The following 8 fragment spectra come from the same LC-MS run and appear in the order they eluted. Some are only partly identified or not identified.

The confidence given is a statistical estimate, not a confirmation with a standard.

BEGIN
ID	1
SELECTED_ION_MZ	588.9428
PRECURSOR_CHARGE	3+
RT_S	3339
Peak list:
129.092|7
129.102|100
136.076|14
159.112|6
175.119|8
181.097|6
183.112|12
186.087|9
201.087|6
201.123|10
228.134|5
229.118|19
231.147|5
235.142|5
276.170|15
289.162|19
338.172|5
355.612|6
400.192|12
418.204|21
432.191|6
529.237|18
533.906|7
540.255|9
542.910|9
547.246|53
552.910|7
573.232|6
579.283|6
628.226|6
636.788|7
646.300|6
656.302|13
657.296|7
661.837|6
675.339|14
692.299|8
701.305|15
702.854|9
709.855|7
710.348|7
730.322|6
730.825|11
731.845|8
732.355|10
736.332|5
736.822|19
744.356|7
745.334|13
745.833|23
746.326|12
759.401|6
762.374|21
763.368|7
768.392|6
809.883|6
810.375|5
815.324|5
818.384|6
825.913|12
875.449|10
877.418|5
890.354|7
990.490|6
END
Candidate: FKAEVYVLSKEEGGR, carrying an iron(III) ion in place of three protons (+52.911 Da) at an undetermined site
Confidence: 90%
Identified fragments:
136.076 immonium Y
175.119 y1
276.170 b2
289.162 y3
338.172 y6 2+
400.192 y4-H2O
418.204 y4
529.237 y5-H2O
547.246 y5
628.226 b5
675.339 y6
701.305 y12-NH3 2+
730.322 b12-NH3 2+
736.822 y13-NH3 2+
744.356 y7-H2O
745.334 y13 2+
762.374 y7
875.449 y8
890.354 b7

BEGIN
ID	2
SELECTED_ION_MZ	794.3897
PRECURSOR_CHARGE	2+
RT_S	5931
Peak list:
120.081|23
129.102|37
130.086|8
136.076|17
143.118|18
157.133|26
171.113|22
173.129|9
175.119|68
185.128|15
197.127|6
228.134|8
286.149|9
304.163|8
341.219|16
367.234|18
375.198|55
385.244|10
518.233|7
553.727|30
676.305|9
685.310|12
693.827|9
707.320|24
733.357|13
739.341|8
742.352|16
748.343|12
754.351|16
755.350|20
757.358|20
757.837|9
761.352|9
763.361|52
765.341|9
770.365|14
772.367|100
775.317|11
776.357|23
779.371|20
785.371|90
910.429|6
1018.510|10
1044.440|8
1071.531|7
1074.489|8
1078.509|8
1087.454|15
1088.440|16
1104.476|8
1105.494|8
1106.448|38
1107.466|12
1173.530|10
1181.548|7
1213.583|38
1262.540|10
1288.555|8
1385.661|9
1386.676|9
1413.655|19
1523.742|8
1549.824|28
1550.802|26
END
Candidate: AVITVPAYFNDAER and a sodium ion in place of a proton (+21.982 Da), position not fixed by the fragments
Confidence: 40%
Identified fragments:
120.081 immonium F
136.076 immonium Y
143.118 a2
171.113 b2
175.119 y1
286.149 y2-H2O
304.163 y2
367.234 b4-H2O
375.198 y3
385.244 b4
1104.476 y9
1213.583 b11
1385.661 a13
1386.676 a13 13C
1413.655 b13

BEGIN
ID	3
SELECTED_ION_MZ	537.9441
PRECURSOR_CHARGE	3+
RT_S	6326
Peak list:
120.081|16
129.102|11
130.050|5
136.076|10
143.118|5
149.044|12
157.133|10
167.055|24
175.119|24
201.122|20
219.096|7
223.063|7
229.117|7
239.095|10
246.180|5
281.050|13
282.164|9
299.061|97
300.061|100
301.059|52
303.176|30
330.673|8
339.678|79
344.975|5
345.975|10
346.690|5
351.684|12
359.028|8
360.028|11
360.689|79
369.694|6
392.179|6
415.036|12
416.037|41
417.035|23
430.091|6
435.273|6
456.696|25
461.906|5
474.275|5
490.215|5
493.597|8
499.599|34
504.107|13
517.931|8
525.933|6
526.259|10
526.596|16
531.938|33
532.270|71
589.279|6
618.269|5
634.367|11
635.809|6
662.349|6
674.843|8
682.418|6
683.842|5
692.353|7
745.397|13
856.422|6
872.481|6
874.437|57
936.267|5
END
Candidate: DLLALREEAQFIR, carrying a calcium ion in place of two protons (+37.947 Da) at an undetermined site
Confidence: 65%
Identified fragments:
120.081 immonium F
175.119 y1
201.122 a2
229.117 b2
282.164 y4 2+
435.273 y3
456.696 y7-H2O 2+
461.906 y11 3+
499.599 y12 3+
531.938 prec-H2O 3+
532.270 prec-NH3 3+
589.279 b10 2+
634.367 y5
635.809 y10 2+
682.418 b6
683.842 y11-NH3 2+
692.353 y11 2+
745.397 y6-H2O

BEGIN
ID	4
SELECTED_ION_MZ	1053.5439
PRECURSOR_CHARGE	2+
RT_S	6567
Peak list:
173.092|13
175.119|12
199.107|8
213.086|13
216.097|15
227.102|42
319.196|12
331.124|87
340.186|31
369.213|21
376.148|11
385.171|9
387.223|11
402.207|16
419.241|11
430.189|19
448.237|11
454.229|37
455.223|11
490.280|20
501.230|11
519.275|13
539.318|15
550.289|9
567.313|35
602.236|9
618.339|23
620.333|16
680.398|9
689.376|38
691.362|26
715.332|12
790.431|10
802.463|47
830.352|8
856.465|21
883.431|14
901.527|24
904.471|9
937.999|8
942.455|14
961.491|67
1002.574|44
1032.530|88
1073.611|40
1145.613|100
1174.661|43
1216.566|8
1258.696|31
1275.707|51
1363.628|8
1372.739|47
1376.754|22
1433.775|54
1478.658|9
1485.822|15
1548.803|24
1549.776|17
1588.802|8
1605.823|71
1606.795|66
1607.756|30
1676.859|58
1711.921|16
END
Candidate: ETYPELNIIAGNVATAEATK isolated at M+1
Confidence: 99%
Identified fragments:
213.086 b2-H2O
319.196 y3
340.186 int. PEL
376.148 b3-H2O
448.237 y4
454.229 int. PELN
519.275 y5
567.313 int. PELNI
602.236 b5-H2O
680.398 int. PELNII
691.362 y7
715.332 b6-H2O
790.431 y8
830.352 b7-NH3
856.465 y17 2+
904.471 y9
937.999 y18 2+
942.455 b8-H2O
961.491 y10
1032.530 y11
1145.613 y12
1258.696 y13
1372.739 y14
1485.822 y15
1711.921 y17

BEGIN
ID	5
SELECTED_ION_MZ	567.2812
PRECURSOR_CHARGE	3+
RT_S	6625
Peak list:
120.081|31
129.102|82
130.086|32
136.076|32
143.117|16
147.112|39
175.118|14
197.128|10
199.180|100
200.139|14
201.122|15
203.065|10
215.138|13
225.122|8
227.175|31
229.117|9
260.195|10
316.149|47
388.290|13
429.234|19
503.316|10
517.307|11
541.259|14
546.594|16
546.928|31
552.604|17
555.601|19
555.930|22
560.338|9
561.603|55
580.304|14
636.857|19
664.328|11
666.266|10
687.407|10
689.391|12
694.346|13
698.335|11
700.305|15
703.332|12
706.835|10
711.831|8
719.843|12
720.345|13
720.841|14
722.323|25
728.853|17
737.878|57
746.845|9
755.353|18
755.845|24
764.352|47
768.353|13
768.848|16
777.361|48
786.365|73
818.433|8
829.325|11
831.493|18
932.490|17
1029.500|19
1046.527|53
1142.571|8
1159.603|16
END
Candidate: not identified

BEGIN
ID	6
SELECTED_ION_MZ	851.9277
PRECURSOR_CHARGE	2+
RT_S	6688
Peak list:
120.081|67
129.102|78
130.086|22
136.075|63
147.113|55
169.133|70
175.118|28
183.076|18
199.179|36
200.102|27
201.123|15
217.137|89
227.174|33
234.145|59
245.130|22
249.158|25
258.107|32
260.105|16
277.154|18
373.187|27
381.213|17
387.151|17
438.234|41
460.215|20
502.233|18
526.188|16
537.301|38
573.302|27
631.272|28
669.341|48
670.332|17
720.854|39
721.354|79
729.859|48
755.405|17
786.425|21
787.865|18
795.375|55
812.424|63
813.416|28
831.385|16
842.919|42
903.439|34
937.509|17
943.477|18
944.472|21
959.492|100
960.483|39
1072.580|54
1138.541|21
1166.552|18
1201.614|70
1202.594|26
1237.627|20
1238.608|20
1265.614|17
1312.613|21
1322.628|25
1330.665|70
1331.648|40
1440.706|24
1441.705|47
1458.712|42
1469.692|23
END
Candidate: not identified

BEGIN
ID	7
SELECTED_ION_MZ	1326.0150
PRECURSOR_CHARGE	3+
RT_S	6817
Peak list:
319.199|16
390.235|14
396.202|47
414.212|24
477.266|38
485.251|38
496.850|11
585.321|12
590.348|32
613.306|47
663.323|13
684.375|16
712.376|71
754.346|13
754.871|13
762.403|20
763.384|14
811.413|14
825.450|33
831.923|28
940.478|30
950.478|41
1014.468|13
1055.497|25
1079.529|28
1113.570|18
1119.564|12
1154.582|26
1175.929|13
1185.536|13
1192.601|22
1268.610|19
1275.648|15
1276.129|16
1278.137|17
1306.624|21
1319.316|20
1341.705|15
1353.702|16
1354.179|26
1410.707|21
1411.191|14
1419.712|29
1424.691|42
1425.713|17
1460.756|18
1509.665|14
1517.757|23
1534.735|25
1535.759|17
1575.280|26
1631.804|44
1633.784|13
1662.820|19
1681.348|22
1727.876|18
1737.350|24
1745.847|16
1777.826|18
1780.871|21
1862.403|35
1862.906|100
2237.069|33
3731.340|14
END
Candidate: HIYAQVIDDVNGVTLVSASTLDKDLNIESTGDISAATK isolated at M+2
Confidence: 99%
Identified fragments:
319.199 y3
390.235 y4
396.202 b3-H2O
414.212 b3
477.266 y5
485.251 b4
590.348 y6
613.306 b5
663.323 b12 2+
684.375 a6
712.376 b6
754.871 b14-NH3 2+
762.403 y8
763.384 b14 2+
811.413 b15-NH3 2+
825.450 b7
831.923 y16 2+
940.478 b8
950.478 y10
1055.497 b9
1079.529 y11
1154.582 b10
1192.601 y12
1268.610 b11
1275.648 y25 2+
1278.137 b24 2+
1306.624 y13
1319.316 prec-H2O 3+
1353.702 y27 2+
1410.707 y28 2+
1419.712 y14
1424.691 b13
1517.757 y30 2+
1534.735 y15
1575.280 y31 2+
1631.804 y32 2+
1662.820 y16
1681.348 y33 2+
1780.871 y35 2+
1862.403 y36 2+
1862.906 y36 2+ 13C
2237.069 y22

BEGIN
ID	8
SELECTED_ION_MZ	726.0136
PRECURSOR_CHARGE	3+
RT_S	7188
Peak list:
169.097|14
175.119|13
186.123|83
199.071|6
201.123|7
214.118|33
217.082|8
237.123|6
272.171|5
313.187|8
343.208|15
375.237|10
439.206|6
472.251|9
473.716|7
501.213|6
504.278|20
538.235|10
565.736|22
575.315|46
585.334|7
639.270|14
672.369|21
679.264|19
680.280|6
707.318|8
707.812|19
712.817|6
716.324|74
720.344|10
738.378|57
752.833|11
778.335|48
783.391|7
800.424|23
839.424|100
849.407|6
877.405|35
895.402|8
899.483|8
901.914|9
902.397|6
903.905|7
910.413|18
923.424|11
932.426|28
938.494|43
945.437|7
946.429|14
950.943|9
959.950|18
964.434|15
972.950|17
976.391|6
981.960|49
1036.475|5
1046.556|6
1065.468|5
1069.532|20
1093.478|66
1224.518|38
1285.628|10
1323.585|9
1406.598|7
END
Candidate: NVVGTYSIEEFVQSLEAPR and a calcium ion in place of two protons (+37.947 Da), position not fixed by the fragments
Confidence: 90%
Identified fragments:
175.119 y1
186.123 a2
214.118 b2
272.171 y2
313.187 b3
343.208 y3
472.251 y4
585.334 y5
672.369 y6
720.344 prec-NH3 3+
783.391 y7-NH3
800.424 y7
895.402 y15-NH3 2+
899.483 y8
903.905 y15 2+
923.424 y16-H2O 2+
932.426 y16 2+
972.950 y17-H2O 2+
981.960 y17 2+
1046.556 y9

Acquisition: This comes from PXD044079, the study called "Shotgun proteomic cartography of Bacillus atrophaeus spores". This one is from Bacillus atrophaeus ATCC 9372. Spore proteins briefly migrated on SDS-PAGE, excised as a single band, trypsin digested, and analysed by LC-MS/MS on a Q Exactive HF. Recorded for this sample: strain: ATCC 9372; material: spores; extract: SDS-PAGE single band, trypsin digest. The proteins were cleaved with trypsin. Measurements were performed with Q Exactive HF as the instrument.